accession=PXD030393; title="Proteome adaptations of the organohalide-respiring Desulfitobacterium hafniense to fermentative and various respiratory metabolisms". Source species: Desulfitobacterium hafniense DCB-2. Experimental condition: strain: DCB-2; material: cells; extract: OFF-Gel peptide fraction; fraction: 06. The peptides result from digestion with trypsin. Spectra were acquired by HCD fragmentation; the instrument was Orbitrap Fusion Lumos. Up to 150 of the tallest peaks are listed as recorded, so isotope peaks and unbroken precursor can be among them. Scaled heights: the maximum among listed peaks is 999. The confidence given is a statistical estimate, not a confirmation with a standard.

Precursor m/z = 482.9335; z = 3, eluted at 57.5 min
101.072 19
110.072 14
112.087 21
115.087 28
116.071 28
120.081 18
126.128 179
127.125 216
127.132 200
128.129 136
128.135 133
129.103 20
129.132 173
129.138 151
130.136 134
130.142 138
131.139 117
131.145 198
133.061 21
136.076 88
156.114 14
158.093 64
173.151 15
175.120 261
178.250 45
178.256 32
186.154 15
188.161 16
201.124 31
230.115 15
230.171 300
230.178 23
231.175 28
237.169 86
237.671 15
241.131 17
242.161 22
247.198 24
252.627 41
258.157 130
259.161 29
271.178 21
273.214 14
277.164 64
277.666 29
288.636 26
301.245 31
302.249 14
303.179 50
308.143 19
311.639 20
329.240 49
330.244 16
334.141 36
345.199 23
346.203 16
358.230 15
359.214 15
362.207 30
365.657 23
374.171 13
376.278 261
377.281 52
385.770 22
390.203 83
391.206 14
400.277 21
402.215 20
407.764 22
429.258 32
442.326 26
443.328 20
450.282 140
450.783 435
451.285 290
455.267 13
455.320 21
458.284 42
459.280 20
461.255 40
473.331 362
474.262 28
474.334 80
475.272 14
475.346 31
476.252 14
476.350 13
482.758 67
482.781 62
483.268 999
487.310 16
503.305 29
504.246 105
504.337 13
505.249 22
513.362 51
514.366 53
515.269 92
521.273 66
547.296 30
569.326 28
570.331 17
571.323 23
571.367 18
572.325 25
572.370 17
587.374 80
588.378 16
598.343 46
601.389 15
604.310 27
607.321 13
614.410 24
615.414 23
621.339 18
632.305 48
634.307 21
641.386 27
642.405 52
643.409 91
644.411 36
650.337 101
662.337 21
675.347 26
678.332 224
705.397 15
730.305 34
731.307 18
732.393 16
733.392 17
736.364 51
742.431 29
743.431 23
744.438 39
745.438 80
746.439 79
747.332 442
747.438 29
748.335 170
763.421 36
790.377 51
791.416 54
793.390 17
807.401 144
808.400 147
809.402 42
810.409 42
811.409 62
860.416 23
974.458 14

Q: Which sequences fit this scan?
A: (+229.16)-C(+57.02)NQDINPK(+229.16) (0.99)

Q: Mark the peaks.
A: 101.072 (immonium Q) | 126.128 (tag reporter) | 127.125 (tag reporter) | 127.132 (tag reporter) | 128.129 (tag reporter) | 128.135 (tag reporter) | 129.132 (tag reporter) | 129.138 (tag reporter) | 130.136 (tag reporter) | 130.142 (tag reporter) | 131.139 (tag reporter) | 131.145 (tag reporter) | 230.171 (cleaved tag) | 231.175 (cleaved tag 13C) | 237.169 (y2²⁺) | 237.671 (y2²⁺ 13C) | 362.207 (a1) | 376.278 (y1) | 377.281 (y1 13C) | 390.203 (b1) | 391.206 (b1 13C) | 455.320 (y2-H2O) | 473.331 (y2) | 474.334 (y2 13C) | 476.252 (a2) | 504.246 (b2) | 505.249 (b2 13C) | 587.374 (y3) | 588.378 (y3 13C) | 604.310 (a3) | 632.305 (b3) | 730.305 (b4-NH3) | 731.307 (b4-NH3 13C) | 747.332 (b4) | 748.335 (b4 13C) | 860.416 (b5) | 974.458 (b6)

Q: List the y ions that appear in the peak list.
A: y1, y2 and y3.

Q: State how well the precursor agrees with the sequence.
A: The expected m/z is 482.9307, making the error +5.8 ppm.